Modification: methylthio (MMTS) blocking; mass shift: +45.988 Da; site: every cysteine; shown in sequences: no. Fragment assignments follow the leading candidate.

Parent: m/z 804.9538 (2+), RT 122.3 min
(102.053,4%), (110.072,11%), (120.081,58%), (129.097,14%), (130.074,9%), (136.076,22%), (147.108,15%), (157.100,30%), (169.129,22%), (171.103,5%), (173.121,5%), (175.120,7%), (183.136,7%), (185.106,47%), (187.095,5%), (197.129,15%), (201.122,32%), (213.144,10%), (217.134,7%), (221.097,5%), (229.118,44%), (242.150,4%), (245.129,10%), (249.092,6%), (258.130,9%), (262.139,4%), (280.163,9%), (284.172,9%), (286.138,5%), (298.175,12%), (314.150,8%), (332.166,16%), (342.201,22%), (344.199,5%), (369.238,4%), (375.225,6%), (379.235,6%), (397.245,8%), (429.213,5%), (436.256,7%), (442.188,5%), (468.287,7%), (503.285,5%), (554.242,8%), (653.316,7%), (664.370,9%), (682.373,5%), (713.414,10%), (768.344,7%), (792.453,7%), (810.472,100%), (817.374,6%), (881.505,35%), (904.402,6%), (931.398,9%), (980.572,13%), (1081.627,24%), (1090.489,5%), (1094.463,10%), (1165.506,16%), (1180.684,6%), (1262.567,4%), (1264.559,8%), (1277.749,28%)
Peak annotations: 810.472 -> y7+ | 120.081 -> F immonium | 229.118 -> int LD | 881.505 -> y8+ | 201.122 -> int VT | 157.100 -> a2+ | 1277.749 -> y12+ | 1081.627 -> y10+ | 332.166 -> b3+ | 197.129 -> int PV | 980.572 -> y9+ | 298.175 -> int PVT | 245.129 -> int PF | 713.414 -> y6+ | 280.163 -> int PVT-H2O | 664.370 -> int PPLQLD | 314.150 -> b3-H2O+ | 397.245 -> int PVTV | 792.453 -> y7-H2O+ | 217.134 -> int PF-CO | 436.256 -> int PPLQ | 375.225 -> y3+ | 379.235 -> int APPL | 1180.684 -> y11+ | 429.213 -> b4+ | 503.285 -> y4+ | 344.199 -> int FPV | 262.139 -> y2+ | 242.150 -> int LQ
Candidate: SPFPVTVAPPLQLDK, probability 99%
PTMs: none; Chemical formula: C76H121N17O21; Explained intensity: 60%; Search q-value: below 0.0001; Source protein: CgABP260 (Q90WF0); Location: 944-958; Taxon: Gallus gallus; Residues the ladder does not order: S1-F3, P10-L11, D14-K15

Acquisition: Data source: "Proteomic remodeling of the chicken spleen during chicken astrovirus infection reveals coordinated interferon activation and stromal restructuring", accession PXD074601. The sample was obtained from Gallus gallus. The sample: strain: specific-pathogen-free White Leghorn; material: spleen; time: 4 days post-infection. Digest: trypsin. The measurements were made on Q Exactive.